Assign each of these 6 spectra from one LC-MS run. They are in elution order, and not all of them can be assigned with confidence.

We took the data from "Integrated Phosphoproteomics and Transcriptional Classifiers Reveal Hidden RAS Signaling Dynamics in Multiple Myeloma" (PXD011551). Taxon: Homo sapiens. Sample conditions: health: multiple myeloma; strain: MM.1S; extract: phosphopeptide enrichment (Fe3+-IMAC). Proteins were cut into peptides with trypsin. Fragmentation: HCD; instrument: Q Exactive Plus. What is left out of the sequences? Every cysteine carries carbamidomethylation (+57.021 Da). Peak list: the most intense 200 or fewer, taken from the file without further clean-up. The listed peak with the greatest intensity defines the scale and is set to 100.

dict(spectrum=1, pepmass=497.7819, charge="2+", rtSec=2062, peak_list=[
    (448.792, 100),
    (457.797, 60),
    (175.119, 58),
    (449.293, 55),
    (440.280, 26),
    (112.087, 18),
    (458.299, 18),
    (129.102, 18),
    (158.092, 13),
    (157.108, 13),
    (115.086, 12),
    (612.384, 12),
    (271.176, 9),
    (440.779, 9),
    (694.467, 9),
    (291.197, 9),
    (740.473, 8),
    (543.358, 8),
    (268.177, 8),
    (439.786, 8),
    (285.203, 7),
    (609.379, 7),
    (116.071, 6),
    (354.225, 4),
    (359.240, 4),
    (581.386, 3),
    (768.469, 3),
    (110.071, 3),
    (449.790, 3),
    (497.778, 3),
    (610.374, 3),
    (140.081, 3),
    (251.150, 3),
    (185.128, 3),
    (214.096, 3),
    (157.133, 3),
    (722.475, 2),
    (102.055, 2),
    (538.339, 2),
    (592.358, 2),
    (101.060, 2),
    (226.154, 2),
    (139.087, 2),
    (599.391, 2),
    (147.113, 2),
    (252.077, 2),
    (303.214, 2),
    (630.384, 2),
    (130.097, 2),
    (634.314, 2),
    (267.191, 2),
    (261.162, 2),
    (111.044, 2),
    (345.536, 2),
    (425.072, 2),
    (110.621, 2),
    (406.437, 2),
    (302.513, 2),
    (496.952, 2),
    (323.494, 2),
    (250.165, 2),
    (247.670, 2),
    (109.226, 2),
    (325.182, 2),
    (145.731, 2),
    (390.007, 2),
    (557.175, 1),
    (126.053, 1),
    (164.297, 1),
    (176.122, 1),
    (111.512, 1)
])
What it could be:
#1 RKS[Phospho]ALALR | 99%
Labelled peaks: 448.792 is parent-H3PO4++, 175.119 is y1, 449.293 is parent-H3PO4++ isotope, 112.087 is immonium R-NH3, 158.092 is y1-NH3, 157.108 is y1-H2O, 612.384 is y6-H3PO4, 271.176 is y2-NH3, 740.473 is y7-H3PO4, 543.358 is y5, 268.177 is b2-NH3, 285.203 is b2, 609.379 is b6-H3PO4, 354.225 is b3-H3PO4, 359.240 is y3, 497.778 is parent++, 185.128 is AL internal, 157.133 is AL-CO internal, 722.475 is b7-H3PO4, 538.339 is b5-H3PO4, 267.191 is b2-H2O, 176.122 is y1 isotope

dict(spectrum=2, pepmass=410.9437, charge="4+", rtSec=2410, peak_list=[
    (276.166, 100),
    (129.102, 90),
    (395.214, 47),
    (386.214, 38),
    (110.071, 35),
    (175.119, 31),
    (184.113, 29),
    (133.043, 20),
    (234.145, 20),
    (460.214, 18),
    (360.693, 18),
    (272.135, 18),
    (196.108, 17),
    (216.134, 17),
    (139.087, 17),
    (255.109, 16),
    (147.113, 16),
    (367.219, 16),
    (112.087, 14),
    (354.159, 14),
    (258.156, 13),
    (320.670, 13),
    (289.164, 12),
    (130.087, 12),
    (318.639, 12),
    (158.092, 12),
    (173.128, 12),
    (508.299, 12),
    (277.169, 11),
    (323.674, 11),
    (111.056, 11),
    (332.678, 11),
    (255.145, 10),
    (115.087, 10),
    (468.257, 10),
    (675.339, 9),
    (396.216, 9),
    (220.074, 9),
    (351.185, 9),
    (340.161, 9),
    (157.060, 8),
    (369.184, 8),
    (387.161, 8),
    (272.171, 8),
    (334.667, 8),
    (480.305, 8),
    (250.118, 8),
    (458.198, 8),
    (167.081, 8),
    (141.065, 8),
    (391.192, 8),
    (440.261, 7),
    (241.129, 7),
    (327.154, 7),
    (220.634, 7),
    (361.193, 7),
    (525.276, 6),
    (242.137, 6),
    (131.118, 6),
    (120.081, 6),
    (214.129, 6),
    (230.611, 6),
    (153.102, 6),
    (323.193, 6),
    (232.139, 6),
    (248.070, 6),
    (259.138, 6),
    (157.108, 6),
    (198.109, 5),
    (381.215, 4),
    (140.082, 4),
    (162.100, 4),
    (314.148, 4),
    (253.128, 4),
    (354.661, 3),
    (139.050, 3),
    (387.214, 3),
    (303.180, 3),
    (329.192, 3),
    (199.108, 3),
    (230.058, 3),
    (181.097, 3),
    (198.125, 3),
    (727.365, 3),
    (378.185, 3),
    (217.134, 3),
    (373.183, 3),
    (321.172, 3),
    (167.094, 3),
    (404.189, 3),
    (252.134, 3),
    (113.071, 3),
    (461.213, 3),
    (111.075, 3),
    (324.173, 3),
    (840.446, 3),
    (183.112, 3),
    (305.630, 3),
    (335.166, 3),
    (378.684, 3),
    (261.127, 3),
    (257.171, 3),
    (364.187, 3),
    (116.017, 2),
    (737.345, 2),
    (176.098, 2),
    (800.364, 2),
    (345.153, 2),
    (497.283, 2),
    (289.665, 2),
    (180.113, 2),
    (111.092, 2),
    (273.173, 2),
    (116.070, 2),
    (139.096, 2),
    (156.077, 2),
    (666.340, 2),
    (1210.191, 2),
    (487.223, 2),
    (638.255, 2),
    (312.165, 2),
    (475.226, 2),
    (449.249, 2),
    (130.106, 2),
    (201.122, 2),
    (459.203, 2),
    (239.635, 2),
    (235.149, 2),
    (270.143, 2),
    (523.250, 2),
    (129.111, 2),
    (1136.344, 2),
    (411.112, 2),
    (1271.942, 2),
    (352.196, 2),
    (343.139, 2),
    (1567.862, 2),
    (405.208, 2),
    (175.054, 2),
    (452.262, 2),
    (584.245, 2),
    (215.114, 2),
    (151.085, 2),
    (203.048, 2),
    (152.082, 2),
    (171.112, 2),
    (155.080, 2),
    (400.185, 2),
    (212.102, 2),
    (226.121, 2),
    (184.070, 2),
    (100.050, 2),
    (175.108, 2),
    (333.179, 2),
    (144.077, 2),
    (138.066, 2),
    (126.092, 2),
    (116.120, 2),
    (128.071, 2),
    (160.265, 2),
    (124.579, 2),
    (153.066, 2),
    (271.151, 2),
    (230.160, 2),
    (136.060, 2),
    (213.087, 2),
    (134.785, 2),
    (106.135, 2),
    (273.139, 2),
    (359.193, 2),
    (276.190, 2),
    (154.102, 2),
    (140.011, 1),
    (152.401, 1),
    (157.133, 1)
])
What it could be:
#1 RTHLCSLSKS[Phospho]DTR | 90%
#2 RTHLCSLS[Phospho]KSDTR | 10%
Same sequence; the site is what is uncertain.
Labelled peaks for the first candidate: 276.166 is y2, 395.214 is b3, 110.071 is immonium H, 175.119 is y1, 133.043 is immonium C(cam), 460.214 is y4-H3PO4, 367.219 is a3, 112.087 is immonium R-NH3, 258.156 is b2, 158.092 is y1-NH3, 508.299 is b4, 277.169 is y2 isotope, 675.339 is y6-H3PO4, 396.216 is b3 isotope, 369.184 is b6-H2O++, 387.161 is y6++, 334.667 is b5++, 480.305 is a4, 391.192 is y3, 241.129 is b2-NH3, 230.611 is y4-H3PO4++, 259.138 is y2-NH3, 157.108 is y1-H2O, 198.109 is b3++, 378.185 is b6++, 373.183 is y3-H2O, 461.213 is y4-H3PO4 isotope, 111.075 is immonium H isotope, 335.166 is b5++ isotope, 378.684 is b6++ isotope, 737.345 is b6-H2O, 487.223 is y8++, 129.111 is a1, 352.196 is THL internal, 230.160 is a2

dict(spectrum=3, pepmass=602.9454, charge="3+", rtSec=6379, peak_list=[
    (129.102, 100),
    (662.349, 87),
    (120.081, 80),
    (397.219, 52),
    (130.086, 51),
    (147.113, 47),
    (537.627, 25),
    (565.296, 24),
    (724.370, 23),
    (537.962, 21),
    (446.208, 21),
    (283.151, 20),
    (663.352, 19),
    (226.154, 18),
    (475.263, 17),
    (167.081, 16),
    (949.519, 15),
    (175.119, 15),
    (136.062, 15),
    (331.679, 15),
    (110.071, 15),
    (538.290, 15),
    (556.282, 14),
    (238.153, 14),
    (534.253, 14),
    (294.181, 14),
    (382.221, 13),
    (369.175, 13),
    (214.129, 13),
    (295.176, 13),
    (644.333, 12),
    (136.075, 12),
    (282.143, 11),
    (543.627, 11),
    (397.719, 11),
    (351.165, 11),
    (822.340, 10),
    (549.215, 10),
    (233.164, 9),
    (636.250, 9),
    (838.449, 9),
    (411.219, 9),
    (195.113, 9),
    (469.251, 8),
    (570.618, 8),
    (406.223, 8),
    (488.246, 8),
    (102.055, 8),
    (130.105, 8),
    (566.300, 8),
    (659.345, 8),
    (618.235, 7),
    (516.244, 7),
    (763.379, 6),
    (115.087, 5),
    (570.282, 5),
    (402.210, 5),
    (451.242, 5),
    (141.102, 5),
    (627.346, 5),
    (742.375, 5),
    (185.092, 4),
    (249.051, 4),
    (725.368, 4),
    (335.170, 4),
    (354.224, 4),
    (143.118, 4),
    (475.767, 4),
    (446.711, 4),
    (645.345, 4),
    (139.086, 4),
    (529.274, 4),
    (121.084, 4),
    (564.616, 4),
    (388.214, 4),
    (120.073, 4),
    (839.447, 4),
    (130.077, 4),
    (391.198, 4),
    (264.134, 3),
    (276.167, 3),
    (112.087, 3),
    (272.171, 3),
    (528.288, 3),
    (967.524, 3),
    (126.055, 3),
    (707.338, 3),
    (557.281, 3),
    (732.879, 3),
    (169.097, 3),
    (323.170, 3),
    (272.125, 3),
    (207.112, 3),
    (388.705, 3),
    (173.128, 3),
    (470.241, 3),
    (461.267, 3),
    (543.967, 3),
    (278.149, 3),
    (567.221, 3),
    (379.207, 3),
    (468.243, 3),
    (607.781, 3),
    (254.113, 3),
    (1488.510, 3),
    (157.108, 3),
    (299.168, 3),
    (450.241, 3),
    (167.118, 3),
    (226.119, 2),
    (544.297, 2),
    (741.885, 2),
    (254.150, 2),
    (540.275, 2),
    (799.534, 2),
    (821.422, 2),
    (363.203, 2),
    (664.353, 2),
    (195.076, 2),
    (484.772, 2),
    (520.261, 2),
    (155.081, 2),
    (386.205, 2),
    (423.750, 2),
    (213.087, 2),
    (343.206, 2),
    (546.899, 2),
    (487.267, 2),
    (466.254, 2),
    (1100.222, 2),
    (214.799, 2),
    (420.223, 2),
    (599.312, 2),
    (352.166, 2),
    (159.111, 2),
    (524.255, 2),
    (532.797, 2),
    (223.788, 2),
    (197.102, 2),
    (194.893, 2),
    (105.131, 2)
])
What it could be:
#1 RGS[Phospho]VSSVS[Phospho]PKPPSSFK | 95%
Labelled peaks: 129.102 is y1-H2O, 662.349 is y6, 120.081 is immonium F, 130.086 is y1-NH3, 147.113 is y1, 565.296 is y5, 283.151 is y5++, 663.352 is y6 isotope, 331.679 is y6++, 556.282 is b6-H3PO4, 294.181 is y2, 382.221 is b4-H3PO4, 369.175 is PPSS internal, 214.129 is b2, 644.333 is y6-H2O, 282.143 is PPS internal, 822.340 is b8-H3PO4, 549.215 is b5-H2O, 636.250 is b6-H2O, 469.251 is b5-H3PO4, 570.618 is parent-H3PO4+++ isotope, 130.105 is y1-H2O isotope, 566.300 is y5 isotope, 516.244 is PPSSF internal, 570.282 is parent-H3PO4+++, 121.084 is immonium F isotope, 264.134 is PPS-H2O internal, 276.167 is y2-H2O, 112.087 is immonium R-NH3, 557.281 is b6-H3PO4 isotope, 272.125 is PSS internal, 567.221 is b5, 468.243 is y4, 254.113 is PSS-H2O internal, 363.203 is y3-H2O, 664.353 is y6 2nd isotope, 524.255 is b10-H3PO4++, 197.102 is b2-NH3

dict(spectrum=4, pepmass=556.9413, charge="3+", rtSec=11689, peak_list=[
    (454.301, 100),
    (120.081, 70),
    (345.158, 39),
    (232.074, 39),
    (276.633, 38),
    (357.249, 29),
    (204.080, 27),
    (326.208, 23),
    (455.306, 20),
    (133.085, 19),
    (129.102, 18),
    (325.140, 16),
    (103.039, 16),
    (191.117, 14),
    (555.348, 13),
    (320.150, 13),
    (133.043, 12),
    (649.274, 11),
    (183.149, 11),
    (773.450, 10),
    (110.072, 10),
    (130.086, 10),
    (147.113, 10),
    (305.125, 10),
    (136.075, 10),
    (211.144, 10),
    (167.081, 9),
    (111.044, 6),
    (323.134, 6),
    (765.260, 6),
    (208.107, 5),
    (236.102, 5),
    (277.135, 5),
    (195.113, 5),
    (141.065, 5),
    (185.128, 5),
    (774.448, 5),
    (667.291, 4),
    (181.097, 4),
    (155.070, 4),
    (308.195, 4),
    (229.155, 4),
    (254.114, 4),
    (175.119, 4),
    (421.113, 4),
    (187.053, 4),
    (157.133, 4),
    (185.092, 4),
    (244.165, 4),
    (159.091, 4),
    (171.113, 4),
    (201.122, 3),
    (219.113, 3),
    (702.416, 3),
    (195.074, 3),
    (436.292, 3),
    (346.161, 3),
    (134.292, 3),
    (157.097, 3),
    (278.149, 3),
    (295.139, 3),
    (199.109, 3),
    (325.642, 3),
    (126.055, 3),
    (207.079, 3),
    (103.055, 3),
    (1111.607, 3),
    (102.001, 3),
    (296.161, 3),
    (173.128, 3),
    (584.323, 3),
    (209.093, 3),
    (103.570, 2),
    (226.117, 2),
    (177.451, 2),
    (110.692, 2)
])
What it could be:
#1 CALSS[Phospho]PSLAFTPPIK | 80%
#2 CALS[Phospho]SPSLAFTPPIK | 10%
#3 CALSSPS[Phospho]LAFTPPIK | 5%
Same sequence; the site is what is uncertain.
Labelled peaks for the first candidate: 454.301 is y4, 120.081 is immonium F, 345.158 is b3, 232.074 is b2, 357.249 is y3, 204.080 is a2, 455.306 is y4 isotope, 129.102 is y1-H2O, 191.117 is AF-CO internal, 133.043 is a1, 183.149 is PI-CO internal, 773.450 is y7, 130.086 is y1-NH3, 147.113 is y1, 211.144 is PI internal, 167.081 is PS-H2O internal, 765.260 is b7-H2O, 195.113 is PP internal, 185.128 is AL internal, 774.448 is y7 isotope, 181.097 is TP-H2O internal, 308.195 is PPI internal, 157.133 is AL-CO internal, 185.092 is PS internal, 171.113 is TP-CO internal, 201.122 is LS internal, 219.113 is AF internal, 702.416 is y6, 436.292 is y4-H2O, 346.161 is b3 isotope, 157.097 is PS-CO internal, 278.149 is TPP-H2O internal, 199.109 is TP internal, 296.161 is TPP internal, 173.128 is LS-CO internal

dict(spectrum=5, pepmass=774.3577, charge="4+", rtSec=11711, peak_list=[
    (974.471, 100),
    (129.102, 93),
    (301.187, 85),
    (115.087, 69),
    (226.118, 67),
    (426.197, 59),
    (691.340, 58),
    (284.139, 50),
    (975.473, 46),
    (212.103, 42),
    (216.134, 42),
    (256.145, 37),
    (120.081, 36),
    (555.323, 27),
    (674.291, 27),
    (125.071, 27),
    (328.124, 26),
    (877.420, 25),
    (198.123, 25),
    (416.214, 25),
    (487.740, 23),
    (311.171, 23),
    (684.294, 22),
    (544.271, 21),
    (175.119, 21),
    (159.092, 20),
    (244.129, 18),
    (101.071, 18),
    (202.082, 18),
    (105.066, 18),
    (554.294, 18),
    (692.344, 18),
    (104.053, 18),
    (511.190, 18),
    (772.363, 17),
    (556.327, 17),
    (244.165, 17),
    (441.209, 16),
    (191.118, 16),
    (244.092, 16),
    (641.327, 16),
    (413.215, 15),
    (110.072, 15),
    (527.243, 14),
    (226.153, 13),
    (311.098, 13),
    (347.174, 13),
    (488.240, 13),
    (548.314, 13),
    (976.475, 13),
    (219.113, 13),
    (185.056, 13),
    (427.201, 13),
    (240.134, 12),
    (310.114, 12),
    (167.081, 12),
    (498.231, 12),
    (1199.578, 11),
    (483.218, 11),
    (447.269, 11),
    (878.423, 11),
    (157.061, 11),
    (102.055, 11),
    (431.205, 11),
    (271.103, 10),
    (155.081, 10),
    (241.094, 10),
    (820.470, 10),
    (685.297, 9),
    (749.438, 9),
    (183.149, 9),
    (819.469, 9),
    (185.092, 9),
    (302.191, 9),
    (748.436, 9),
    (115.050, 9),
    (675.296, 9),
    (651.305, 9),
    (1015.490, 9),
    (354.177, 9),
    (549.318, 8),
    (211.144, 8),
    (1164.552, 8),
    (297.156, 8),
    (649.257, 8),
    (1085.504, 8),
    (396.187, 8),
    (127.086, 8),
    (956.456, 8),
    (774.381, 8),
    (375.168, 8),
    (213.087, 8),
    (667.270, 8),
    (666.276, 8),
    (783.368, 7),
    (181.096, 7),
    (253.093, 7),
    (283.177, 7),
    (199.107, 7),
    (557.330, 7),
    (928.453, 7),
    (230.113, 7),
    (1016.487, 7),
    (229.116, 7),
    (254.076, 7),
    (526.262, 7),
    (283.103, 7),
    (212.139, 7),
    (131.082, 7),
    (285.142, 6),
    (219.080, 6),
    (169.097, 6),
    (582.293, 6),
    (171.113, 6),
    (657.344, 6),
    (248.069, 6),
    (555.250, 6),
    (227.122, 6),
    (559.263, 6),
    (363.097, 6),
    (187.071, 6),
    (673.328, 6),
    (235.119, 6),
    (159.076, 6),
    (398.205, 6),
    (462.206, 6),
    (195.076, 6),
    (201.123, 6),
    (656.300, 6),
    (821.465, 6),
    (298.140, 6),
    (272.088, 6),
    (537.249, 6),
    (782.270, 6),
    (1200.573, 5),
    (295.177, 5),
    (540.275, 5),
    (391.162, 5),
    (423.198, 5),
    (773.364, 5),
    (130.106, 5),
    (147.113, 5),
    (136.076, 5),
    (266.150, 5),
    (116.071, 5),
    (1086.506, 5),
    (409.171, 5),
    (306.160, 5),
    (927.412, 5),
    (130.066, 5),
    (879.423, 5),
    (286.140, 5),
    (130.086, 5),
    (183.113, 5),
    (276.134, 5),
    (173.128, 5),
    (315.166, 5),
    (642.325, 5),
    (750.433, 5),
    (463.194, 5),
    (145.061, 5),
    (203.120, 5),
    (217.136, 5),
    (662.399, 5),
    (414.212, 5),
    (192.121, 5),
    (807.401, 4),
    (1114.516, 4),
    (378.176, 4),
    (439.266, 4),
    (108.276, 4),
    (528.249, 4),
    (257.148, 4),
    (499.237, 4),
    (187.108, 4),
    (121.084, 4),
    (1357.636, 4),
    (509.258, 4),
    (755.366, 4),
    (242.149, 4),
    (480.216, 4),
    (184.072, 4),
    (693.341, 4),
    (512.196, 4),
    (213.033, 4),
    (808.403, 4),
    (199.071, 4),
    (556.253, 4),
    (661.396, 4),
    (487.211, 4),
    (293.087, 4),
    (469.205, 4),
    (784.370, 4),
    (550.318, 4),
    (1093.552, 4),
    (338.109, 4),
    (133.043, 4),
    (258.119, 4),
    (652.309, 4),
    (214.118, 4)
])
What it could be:
#1 SNS[Phospho]GLGGEVSGVMSKPNVDPQPWFQDGPK | 80%
#2 SNSGLGGEVS[Phospho]GVMSKPNVDPQPWFQDGPK | 10%
#3 SNSGLGGEVSGVMS[Phospho]KPNVDPQPWFQDGPK | 10%
Same sequence; the site is what is uncertain.
Labelled peaks for the first candidate: 974.471 is y8, 129.102 is y1-H2O, 301.187 is y3, 226.118 is VSG-H2O internal, 426.197 is PNVD internal, 691.340 is y6, 975.473 is y8 isotope, 120.081 is immonium F, 674.291 is PWFQD internal, 328.124 is b4-H3PO4, 877.420 is y7, 416.214 is y4, 487.740 is y8++, 311.171 is PNV internal, 684.294 is b8-H3PO4, 544.271 is y5, 159.092 is immonium W, 244.129 is VSG internal, 101.071 is immonium Q, 202.082 is b2, 692.344 is y6 isotope, 104.053 is immonium M, 244.165 is y2, 441.209 is b5-H3PO4, 244.092 is GGE internal, 527.243 is y5-NH3, 226.153 is y2-H2O, 347.174 is MSK internal, 488.240 is y8++ isotope, 976.475 is y8 2nd isotope, 185.056 is b2-NH3, 427.201 is PNVD internal isotope, 498.231 is b6-H3PO4, 1199.578 is y10, 878.423 is y7 isotope, 102.055 is immonium E, 431.205 is PWF internal, 271.103 is b3-H3PO4, 685.297 is b8-H3PO4 isotope, 302.191 is y3 isotope, 675.296 is PWFQD internal isotope, 651.305 is PNVDPQ internal, 1085.504 is y9-NH3, 956.456 is y8-H2O, 375.168 is SGVM internal, 783.368 is b9-H3PO4, 283.177 is y3-H2O, 526.262 is y5-H2O, 555.250 is b7-H3PO4, 227.122 is VSG-H2O internal isotope, 559.263 is QPWF internal, 673.328 is y6-H2O, 398.205 is y4-H2O, 782.270 is b8, 1200.573 is y10 isotope, 391.162 is FQD internal, 130.106 is y1-H2O isotope, 147.113 is y1, 1086.506 is y9-NH3 isotope, 927.412 is b11-H3PO4, 879.423 is y7 2nd isotope, 286.140 is GEV internal, 130.086 is y1-NH3, 439.266 is KPNV internal, 528.249 is y5-NH3 isotope, 499.237 is b6-H3PO4 isotope, 121.084 is immonium F isotope, 184.072 is b2-H2O, 693.341 is y6 2nd isotope, 556.253 is b7-H3PO4 isotope, 784.370 is b9-H3PO4 isotope, 338.109 is S[Phospho]GL internal, 652.309 is PNVDPQ internal isotope

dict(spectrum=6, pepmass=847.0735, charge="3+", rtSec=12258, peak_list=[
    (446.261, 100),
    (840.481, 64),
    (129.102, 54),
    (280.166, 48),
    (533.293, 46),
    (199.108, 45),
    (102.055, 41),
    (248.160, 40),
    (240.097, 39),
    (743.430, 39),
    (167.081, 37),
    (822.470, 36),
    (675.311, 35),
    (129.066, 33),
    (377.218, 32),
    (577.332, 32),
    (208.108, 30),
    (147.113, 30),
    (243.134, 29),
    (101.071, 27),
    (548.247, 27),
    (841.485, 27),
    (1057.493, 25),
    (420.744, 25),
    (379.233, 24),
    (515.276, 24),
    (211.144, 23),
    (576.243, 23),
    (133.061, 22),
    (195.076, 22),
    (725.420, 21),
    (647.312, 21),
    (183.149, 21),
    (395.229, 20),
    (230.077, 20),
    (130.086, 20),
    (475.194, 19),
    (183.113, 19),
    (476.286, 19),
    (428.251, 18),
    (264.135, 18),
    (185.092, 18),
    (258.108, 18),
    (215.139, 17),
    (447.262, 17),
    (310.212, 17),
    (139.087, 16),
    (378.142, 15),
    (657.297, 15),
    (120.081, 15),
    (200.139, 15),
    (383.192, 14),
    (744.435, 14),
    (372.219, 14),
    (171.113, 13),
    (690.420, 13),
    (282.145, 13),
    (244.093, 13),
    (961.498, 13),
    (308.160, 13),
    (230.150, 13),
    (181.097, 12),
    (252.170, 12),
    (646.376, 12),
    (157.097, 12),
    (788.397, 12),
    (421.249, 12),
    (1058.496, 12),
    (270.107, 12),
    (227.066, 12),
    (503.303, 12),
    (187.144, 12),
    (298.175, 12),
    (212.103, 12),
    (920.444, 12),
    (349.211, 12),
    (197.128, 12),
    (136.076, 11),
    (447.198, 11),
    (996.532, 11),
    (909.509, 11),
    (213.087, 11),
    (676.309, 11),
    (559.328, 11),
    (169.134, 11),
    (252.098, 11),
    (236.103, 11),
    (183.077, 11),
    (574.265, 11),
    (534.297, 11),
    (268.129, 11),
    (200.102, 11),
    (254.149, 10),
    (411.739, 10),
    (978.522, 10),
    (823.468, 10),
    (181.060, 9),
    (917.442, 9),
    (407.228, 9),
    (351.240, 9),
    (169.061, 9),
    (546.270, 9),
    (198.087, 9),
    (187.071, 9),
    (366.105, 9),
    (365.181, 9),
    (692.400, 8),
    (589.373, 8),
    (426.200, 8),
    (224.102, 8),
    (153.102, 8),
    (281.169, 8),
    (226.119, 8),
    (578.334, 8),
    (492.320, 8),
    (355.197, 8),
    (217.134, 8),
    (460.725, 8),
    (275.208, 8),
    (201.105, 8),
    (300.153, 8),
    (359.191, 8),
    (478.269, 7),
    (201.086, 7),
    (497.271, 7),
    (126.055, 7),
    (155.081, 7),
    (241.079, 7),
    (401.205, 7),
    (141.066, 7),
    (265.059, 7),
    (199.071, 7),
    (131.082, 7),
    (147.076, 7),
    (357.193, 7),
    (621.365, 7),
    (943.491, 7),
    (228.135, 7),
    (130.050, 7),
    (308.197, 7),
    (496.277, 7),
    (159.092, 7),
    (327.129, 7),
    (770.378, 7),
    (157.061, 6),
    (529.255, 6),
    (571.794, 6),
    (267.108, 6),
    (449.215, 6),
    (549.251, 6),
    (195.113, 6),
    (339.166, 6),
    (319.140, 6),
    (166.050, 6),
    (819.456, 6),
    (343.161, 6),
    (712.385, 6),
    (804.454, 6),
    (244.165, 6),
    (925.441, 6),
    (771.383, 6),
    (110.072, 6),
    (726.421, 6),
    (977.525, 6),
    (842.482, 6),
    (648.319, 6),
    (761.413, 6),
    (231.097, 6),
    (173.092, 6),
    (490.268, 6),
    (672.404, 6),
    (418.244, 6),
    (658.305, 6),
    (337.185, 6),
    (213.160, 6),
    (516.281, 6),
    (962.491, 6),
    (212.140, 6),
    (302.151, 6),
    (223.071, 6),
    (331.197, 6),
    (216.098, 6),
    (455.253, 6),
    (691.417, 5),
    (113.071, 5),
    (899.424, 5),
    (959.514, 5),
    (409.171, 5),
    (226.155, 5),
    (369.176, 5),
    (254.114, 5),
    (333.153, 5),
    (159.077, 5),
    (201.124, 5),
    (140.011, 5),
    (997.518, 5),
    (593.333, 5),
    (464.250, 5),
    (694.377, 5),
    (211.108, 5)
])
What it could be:
#1 TPS[Phospho]PLVLEGTIEQSS[Phospho]PPLSPTTK | 60%
#2 TPS[Phospho]PLVLEGTIEQS[Phospho]SPPLSPTTK | 25%
#3 T[Phospho]PSPLVLEGTIEQSS[Phospho]PPLSPTTK | 5%
Same sequence; the site is what is uncertain.
Labelled peaks for the first candidate: 446.261 is y4, 840.481 is y8, 129.102 is y1-H2O, 280.166 is PLS-H2O internal, 533.293 is y5, 199.108 is b2, 102.055 is immonium E, 248.160 is y2, 240.097 is EQ-H2O internal, 743.430 is y7, 167.081 is SP-H2O internal, 822.470 is y8-H2O, 675.311 is b6, 577.332 is b6-H3PO4, 147.113 is y1, 243.134 is LE internal, 101.071 is immonium Q, 548.247 is a5, 841.485 is y8 isotope, 1057.493 is b10-H2O, 420.744 is y8++, 211.144 is PL internal, 576.243 is b5, 725.420 is y7-H2O, 647.312 is a6, 183.149 is PL-CO internal, 395.229 is PPLS internal, 130.086 is y1-NH3, 475.194 is PS[Phospho]PL internal, 183.113 is LS-H2O internal, 428.251 is y4-H2O, 185.092 is SP internal, 258.108 is EQ internal, 215.139 is TI internal, 447.262 is y4 isotope, 310.212 is PLV internal, 378.142 is S[Phospho]PL internal, 657.297 is b6-H2O, 744.435 is y7 isotope, 372.219 is y7++, 171.113 is a2, 690.420 is b7-H3PO4, 282.145 is LEG-H2O internal, 230.150 is y2-H2O, 181.097 is b2-H2O, 646.376 is y6, 157.097 is SP-CO internal, 788.397 is b7, 421.249 is y8++ isotope, 1058.496 is b10-H2O isotope, 187.144 is TI-CO internal, 298.175 is PLS internal, 349.211 is y3, 197.128 is TI-H2O internal, 996.532 is y10-H3PO4, 909.509 is y9-H3PO4, 676.309 is b6 isotope, 574.265 is PS[Phospho]PLV internal, 534.297 is y5 isotope, 268.129 is b3-H3PO4, 411.739 is y8-H2O++, 823.468 is y8-H2O isotope, 917.442 is b8, 169.061 is EG-H2O internal, 198.087 is QS-H2O internal, 187.071 is EG internal, 366.105 is b3, 365.181 is b4-H3PO4, 281.169 is PLS-H2O internal isotope, 578.334 is b6-H3PO4 isotope, 300.153 is LEG internal, 478.269 is b5-H3PO4, 401.205 is LEGT internal, 141.066 is GT-H2O internal, 265.059 is PS[Phospho] internal, 131.082 is GT-CO internal, 308.197 is PPL internal, 496.277 is PLSPT internal, 770.378 is b7-H2O, 549.251 is a5 isotope, 195.113 is PP internal, 819.456 is b8-H3PO4, 771.383 is b7-H2O isotope, 726.421 is y7-H2O isotope, 977.525 is b10-H3PO4, 842.482 is y8 2nd isotope, 648.319 is a6 isotope, 658.305 is b6-H2O isotope, 213.160 is LV internal, 331.197 is y3-H2O, 216.098 is QS internal, 455.253 is y9-H3PO4++, 899.424 is b8-H2O, 159.077 is GT internal, 201.124 is LS internal, 593.333 is PPLSPT internal